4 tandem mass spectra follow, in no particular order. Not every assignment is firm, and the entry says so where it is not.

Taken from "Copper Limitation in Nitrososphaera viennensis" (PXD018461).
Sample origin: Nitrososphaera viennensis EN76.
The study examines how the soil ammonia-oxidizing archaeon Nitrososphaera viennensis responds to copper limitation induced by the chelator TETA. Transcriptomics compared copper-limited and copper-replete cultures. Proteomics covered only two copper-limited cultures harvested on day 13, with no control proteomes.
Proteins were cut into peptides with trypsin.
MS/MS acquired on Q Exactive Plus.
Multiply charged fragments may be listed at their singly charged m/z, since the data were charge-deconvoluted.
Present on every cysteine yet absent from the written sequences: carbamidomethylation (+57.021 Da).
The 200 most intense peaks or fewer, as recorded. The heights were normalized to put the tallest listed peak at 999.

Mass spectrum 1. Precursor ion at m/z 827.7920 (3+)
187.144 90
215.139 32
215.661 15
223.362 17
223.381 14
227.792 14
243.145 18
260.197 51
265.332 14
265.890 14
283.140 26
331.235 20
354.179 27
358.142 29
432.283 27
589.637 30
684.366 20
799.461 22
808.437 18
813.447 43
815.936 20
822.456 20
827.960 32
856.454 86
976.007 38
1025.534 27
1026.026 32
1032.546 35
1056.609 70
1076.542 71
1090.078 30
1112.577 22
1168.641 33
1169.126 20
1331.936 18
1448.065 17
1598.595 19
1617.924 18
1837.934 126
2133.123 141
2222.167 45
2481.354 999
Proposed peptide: GVTDRLVDIDRNQFHAIVTAIK, probability 0.90
Fragment ions:
260.197 y2
331.235 y3
432.283 y4
813.447 y14²⁺
856.454 b8
976.007 b17²⁺
1025.534 b18²⁺
1837.934 b16
2133.123 b19-H2O
2222.167 b20
2481.354 parent

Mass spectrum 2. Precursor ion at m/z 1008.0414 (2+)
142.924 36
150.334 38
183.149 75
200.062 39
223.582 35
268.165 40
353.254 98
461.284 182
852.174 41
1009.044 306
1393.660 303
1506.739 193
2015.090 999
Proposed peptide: IGPIKLGSEQVTSEDGKTR, probability 0.60
Fragment ions:
268.165 b3
461.284 y4
1393.660 y13
1506.739 y14
2015.090 parent

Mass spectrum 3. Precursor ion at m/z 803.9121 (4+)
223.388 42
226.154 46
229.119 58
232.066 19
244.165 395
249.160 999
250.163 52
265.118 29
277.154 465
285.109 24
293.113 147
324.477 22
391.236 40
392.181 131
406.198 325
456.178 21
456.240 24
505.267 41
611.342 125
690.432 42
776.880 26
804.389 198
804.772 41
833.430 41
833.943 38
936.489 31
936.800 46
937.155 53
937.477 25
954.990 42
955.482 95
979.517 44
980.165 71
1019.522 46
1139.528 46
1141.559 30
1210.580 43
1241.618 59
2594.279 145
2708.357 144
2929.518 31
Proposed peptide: IYEVLNSLEDKGWLESDSSRPQKFFPK, probability 0.90
Fragment ions:
226.154 y2-H2O
229.119 int(EV)
244.165 y2
249.160 a2
250.163 a2+i
265.118 int(YE-CO)
277.154 b2
293.113 int(YE)
391.236 y3
392.181 int(YEV)
406.198 b3
505.267 b4
611.342 y10²⁺
776.880 y13²⁺
833.430 y14²⁺
936.489 y24³⁺
954.990 y16²⁺
979.517 y25³⁺
2708.357 y23

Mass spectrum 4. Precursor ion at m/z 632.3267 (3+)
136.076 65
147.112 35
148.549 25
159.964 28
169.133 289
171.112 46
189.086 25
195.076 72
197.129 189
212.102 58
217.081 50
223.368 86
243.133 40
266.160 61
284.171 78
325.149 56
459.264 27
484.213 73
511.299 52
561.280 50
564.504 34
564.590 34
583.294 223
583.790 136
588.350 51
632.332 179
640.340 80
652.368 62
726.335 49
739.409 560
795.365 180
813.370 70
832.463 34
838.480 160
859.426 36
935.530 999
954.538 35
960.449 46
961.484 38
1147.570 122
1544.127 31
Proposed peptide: NPSGQIESFPVVENIHK, probability 0.98
Fragment ions:
147.112 y1
169.133 int(PV-CO)
189.086 int(ES-CO)
195.076 b2-NH3
197.129 int(PV)
212.102 b2
217.081 int(ES)
243.133 int(IE)
266.160 y2-H2O
284.171 y2
459.264 y8-H2O²⁺
484.213 b5
511.299 y4
640.340 y5
652.368 int(PVVENI)
726.335 b7
739.409 y6
795.365 b8-H2O
813.370 b8
838.480 y7
935.530 y8
960.449 b9